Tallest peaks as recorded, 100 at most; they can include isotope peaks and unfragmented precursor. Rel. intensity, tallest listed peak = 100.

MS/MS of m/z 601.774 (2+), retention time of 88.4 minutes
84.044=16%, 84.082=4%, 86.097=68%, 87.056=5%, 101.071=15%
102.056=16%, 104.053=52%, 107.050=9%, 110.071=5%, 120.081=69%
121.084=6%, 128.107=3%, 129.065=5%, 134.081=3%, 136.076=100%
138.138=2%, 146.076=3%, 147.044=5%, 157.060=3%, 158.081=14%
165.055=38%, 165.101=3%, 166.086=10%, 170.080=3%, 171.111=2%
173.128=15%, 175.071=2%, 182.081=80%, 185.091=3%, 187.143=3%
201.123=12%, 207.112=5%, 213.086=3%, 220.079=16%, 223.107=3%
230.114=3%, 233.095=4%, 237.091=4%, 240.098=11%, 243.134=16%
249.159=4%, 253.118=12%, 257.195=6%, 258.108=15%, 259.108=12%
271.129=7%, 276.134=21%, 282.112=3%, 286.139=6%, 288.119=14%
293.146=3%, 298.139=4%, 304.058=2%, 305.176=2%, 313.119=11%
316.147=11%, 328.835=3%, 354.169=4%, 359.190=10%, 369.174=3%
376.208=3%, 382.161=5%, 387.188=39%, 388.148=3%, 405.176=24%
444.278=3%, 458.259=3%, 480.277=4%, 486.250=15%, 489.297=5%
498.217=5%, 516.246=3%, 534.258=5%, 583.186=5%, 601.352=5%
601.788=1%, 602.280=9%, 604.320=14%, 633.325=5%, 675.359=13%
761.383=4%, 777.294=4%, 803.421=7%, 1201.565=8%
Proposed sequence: VTDAVFQEMY 0.99
Calculated monoisotopic mass: 1201.5325 Da; Bonds covered: 8 of 9; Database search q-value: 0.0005; From protein: Intermembrane lipid transfer protein VPS13A (VPS13A, Q96RL7); Protein positions: 1497-1506; Species: Homo sapiens; Observed mass: 1201.533 Da
Peaks accounted for:
136.076,imm(Y)
182.081,y(1)
120.081,imm(F)
104.053,imm(M)
387.188,b(4)
405.176,int(FQE)
276.134,int(FQ)
84.044,imm(E-18)
102.056,imm(E)
173.128,a(2)
486.250,b(5)
101.071,imm(Q)
258.108,int(QE)
288.119,int(TDA)
201.123,b(2)
316.147,b(3)
240.098,int(QE-18)
313.119,y(2)
359.190,a(4)
121.084,imm(F) isotope
286.139,int(DAV)
633.325,b(6)
298.139,b(3)-18
761.383,b(7)
458.259,a(5)
369.174,b(4)-18
230.114,int(QE-28)
171.111,int(AV)

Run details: This one is from Homo sapiens. Recorded for this sample: extract: MHC class I immunoprecipitated peptides. Digestion protocol: none (no protease). Mass spectrometer: orbitrap.